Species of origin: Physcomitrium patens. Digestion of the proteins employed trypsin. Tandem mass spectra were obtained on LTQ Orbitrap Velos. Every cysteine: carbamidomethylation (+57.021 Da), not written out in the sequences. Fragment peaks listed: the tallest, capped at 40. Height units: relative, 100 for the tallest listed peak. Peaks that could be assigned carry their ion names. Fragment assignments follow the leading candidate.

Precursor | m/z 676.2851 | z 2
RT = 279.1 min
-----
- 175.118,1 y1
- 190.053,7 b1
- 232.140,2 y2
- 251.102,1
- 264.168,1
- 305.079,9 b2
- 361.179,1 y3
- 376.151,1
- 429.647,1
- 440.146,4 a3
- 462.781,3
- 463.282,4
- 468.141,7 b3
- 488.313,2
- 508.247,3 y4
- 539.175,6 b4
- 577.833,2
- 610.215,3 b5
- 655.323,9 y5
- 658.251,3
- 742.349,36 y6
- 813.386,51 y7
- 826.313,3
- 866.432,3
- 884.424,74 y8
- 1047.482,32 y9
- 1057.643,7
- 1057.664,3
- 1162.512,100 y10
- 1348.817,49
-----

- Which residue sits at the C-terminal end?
  Arginine (R).

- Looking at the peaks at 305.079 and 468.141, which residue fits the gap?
  Here the gap is 163.062, a match for tyrosine (Y) with its residue mass of 163.063.

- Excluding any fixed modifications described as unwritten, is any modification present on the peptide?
  Modified: yes (acetylation on the N-terminus and oxidation on M1).

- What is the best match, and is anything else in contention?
    [+42.0106]-M[+15.9949]DYAASFFEGR (0.99)

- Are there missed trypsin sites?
  Missed cleavages: none.

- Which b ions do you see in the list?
  b1, b2, b3, b4 and b5.